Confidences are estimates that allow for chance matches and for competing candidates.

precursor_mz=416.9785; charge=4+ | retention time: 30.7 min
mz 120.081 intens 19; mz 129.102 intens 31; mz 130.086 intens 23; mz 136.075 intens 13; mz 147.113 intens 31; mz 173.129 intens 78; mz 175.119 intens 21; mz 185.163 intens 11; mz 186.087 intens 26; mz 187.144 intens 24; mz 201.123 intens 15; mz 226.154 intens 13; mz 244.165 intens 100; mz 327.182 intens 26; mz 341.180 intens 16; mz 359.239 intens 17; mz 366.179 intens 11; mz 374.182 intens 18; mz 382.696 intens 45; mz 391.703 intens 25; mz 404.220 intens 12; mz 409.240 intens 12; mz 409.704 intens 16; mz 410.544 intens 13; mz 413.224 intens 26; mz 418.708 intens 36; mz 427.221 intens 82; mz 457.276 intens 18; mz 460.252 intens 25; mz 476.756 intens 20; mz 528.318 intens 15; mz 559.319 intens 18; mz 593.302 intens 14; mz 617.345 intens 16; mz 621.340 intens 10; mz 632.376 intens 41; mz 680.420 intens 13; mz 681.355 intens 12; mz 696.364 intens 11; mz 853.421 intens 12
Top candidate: [Carbamidomethyl]-HGAKMVTAVANANVPK
Confidence: 30%
Competing matches: HGAK[Carbamidomethyl]MVTAVANANVPK (25%); H[Carbamidomethyl]GAKMVTAVANANVPK (15%)
Too few site-determining ions to place the modification firmly.
Ion assignments (top candidate):
- y1, 147.113
- y2, 244.165
- y4, 457.276
- y5, 528.318
- b6, 681.355
- b6++, 341.180
- b7++, 391.703
- b8++, 427.221
- b9++, 476.756
- y1-H2O, 129.102
- y1-NH3, 130.086
- y2-H2O, 226.154
- y7-NH3, 696.364
- b7-H2O++, 382.696
- b8-NH3++, 418.708
- int. VT-CO, 173.129
- int. AN, 186.087
- int. VT, 201.123

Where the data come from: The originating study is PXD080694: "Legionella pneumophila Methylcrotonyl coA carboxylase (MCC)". Species in the dataset: Legionella pneumophila subsp. pneumophila and Legionella pneumophila subsp. pneumophila str. Philadelphia 1. StrepXT affinity purification, SDS-PAGE, gel band excision, digestion, LC-MS/MS on Orbitrap Exploris 240. The sample: strain: Philadelphia 1 (ATCC 33152); extract: StrepXT affinity purification, SDS-PAGE gel band. Enzymatic digestion was performed using trypsin. Which instrument? Orbitrap Exploris 240.